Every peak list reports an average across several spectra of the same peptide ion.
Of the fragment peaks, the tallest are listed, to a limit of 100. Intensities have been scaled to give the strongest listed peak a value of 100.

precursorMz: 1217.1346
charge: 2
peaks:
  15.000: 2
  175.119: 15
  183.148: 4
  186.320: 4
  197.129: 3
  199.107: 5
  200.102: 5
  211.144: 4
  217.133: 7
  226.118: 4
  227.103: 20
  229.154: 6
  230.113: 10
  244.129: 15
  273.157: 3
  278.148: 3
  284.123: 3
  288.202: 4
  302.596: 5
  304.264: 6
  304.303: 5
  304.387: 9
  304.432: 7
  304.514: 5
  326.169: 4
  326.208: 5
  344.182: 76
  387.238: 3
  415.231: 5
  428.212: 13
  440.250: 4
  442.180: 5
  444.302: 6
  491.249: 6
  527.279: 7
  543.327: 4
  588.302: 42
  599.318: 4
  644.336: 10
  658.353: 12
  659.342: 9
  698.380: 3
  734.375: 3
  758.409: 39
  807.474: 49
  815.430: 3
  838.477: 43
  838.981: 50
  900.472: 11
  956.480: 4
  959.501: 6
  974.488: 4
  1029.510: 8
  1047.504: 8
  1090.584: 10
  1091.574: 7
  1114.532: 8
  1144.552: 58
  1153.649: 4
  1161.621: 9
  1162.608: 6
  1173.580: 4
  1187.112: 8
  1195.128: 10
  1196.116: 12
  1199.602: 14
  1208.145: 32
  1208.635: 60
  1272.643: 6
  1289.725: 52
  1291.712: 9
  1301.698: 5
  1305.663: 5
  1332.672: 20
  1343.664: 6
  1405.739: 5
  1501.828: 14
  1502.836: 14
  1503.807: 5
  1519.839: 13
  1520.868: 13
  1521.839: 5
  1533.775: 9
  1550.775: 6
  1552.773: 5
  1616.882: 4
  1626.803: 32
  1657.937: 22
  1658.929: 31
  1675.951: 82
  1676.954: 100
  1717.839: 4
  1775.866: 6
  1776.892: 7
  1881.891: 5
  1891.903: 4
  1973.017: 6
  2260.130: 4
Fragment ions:
m/z 175.119: y1
m/z 288.202: y2
m/z 807.474: y7
m/z 1090.584: y10
m/z 1161.621: y11
m/z 1289.725: y12
m/z 1533.775: y14
m/z 543.327: b5
m/z 658.353: b6
m/z 900.472: b8
m/z 1029.510: b9
m/z 1144.552: b10
m/z 1272.643: b11
m/z 1343.664: b12
m/z 1626.803: b15
m/z 758.409: y14-H2O++
m/z 1208.145: parent-H2O++
m/z 1208.635: parent-NH3++
m/z 284.123: internal PAD
m/z 1091.574: y10 isotope
m/z 1162.608: y11 isotope
Proposed peptide: VSTVRDIEEDKAPADLASTFLR - near certain
PTMs: none
Calculated monoisotopic mass: 2432.2547 Da
Backbone bonds with an ion: 10 of 21
Protein match: Cytoskeleton protein RodZ (rodZ, P27434)
Position in protein: 41-62
Taxon: Escherichia coli
Residues the ladder does not order: V1-R5, I7-E8, P13-D15, L16-F20

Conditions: Sample origin: Escherichia coli. The fragmentation method was HCD.